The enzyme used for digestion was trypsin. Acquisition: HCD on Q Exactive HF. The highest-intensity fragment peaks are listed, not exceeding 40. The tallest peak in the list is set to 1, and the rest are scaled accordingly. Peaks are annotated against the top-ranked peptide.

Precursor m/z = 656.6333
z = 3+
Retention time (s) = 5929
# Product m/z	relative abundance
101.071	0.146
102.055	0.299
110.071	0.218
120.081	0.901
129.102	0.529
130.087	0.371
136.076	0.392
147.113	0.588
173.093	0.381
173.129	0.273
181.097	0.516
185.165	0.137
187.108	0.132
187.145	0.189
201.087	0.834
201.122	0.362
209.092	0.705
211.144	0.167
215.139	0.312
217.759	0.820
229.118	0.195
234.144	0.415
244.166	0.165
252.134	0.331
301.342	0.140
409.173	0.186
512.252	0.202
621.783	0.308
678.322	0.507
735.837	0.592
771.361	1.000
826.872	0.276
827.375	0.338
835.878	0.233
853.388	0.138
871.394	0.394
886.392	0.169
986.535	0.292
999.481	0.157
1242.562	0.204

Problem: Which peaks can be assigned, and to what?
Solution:
771.361  y13++
120.081  imm. F
201.087  int AE
209.092  b2-H2O
735.837  y12++
147.113  y1
129.102  y1-H2O
678.322  y11++
234.144  y2
871.394  y15++
173.093  int AE-CO
130.087  y1-NH3
201.122  int DI-CO
827.375  y14-NH3++
621.783  y10++
102.055  a1
826.872  y14-H2O++
835.878  y14++
1242.562  y10
512.252  y4
229.118  int DI
409.173  b4-H2O
886.392  y7
999.481  y8

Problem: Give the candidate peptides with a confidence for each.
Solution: EPAEADINELCRDMFSK
Certainty: 0.99